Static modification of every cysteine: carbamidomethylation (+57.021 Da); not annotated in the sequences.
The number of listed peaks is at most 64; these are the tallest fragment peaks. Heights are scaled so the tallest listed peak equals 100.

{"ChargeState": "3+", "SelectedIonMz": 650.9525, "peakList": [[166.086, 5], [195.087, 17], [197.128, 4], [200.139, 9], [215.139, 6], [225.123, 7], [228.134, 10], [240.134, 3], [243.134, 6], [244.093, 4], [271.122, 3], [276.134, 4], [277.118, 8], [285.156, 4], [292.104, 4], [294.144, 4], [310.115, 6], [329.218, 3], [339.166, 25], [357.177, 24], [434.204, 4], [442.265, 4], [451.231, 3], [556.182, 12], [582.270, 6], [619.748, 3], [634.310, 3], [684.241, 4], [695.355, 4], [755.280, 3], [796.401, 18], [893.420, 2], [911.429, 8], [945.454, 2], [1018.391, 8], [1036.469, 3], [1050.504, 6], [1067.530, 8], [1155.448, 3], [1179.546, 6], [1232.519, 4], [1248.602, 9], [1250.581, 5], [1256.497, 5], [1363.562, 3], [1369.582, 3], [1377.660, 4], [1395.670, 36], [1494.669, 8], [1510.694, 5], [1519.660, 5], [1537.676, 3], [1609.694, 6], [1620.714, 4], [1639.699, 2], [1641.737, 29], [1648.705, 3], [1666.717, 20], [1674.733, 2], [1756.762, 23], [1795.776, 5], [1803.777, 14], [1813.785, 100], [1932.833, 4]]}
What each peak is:
* 1813.785 = y(15)
* 1395.670 = y(11)
* 1641.737 = y(13)
* 1756.762 = y(14)
* 796.401 = y(6)
* 195.087 = b(2)
* 556.182 = b(5)
* 277.118 = y(2)-H2O
* 1067.530 = y(8)
* 911.429 = y(7)
* 310.115 = b(3)
* 1050.504 = y(8)-NH3
* 215.139 = internal TI
* 1179.546 = y(9)-NH3
* 582.270 = y(4)
* 166.086 = y(1)
* 1256.497 = b(11)
* 1250.581 = y(10)-NH3
* 1510.694 = y(12)
* 1795.776 = y(15)-H2O
* 1377.660 = y(11)-H2O
* 292.104 = b(3)-H2O
* 684.241 = b(6)
* 695.355 = y(5)
* 197.128 = internal TI-H2O
* 244.093 = internal DQ
* 434.204 = y(3)-NH3
* 634.310 = y(10)(2+)
* 451.231 = y(3)
* 755.280 = b(7)
* 1155.448 = b(10)
* 1369.582 = b(12)
* 619.748 = b(11)-H2O(2+)
* 893.420 = y(7)-H2O
* 1639.699 = b(14)-NH3
Suggested sequence: HGDMDQAERDTIMREF
Est. probability: 99%
Formula: C79H123N25O29S2 | Mass error: -0.2 ppm | Matched intensity: 64% | Bond coverage: 14 of 15 | Neutral mass: 1949.836 Da | Order not fixed by the main ion series: R14-E15

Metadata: Sample: Caenorhabditis elegans. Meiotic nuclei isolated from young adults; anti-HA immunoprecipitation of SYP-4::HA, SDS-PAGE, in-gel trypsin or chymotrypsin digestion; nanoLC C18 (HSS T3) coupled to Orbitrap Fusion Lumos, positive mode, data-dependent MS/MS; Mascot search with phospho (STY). Experimental condition: strain: syp-4::ha(ie29); gfp::cosa-1(meIs8); genotype: HA-tagged SYP-4, GFP-tagged COSA-1; material: meiotic nuclei from germline; time: young adult (48 hours after L1); medium: peptone-enriched nematode growth medium with E. coli OP50; treatment: bait: anti-HA antibody (SYP-4::HA); extract: anti-HA immunoprecipitation, in-gel digestion. Peptides were generated by digestion with chymotrypsin.